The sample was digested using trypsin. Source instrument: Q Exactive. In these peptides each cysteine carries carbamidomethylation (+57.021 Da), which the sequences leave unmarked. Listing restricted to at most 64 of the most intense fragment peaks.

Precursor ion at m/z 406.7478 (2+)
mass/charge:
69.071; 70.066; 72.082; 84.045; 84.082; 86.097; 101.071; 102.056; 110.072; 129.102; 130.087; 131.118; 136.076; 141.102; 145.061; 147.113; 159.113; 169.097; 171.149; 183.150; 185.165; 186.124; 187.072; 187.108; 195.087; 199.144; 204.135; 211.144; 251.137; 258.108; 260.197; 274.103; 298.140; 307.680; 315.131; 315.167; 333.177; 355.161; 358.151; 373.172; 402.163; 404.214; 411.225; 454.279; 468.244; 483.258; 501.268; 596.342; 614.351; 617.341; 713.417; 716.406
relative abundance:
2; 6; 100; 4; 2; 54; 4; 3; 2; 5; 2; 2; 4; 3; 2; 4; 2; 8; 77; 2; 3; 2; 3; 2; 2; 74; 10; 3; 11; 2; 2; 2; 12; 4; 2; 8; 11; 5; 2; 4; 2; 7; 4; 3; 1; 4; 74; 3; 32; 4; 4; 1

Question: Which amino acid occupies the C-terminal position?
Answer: Lysine [K].

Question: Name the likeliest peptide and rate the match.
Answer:
  VVIPAEGK - confident

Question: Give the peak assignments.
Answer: {"70.07": "imm P", "72.08": "imm V", "84.05": "imm E-18", "84.08": "imm K-17", "86.10": "imm L/I", "102.06": "imm E", "129.10": "y1-18", "130.09": "y1-17", "141.10": "internal PA-28", "147.11": "y1", "169.10": "internal PA", "171.15": "a2", "183.15": "internal IP-28", "186.12": "y2-18", "187.07": "internal EG", "187.11": "y2-17", "199.14": "b2", "204.14": "y2", "211.14": "internal IP", "251.14": "y5^2+", "258.11": "internal AEG", "298.14": "internal PAE", "307.68": "y6^2+", "315.17": "y3-18", "333.18": "y3", "355.16": "internal PAEG", "404.21": "y4", "411.23": "internal IPAE", "483.26": "y5-18", "501.27": "y5", "596.34": "y6-18", "614.35": "y6", "713.42": "y7"}
Likely co-fragmented peptide: VSGEQVYGHLK (3+, m/z 406.22): y2 260.20, b4 373.17, y4 454.28, y5 617.34, y6 716.41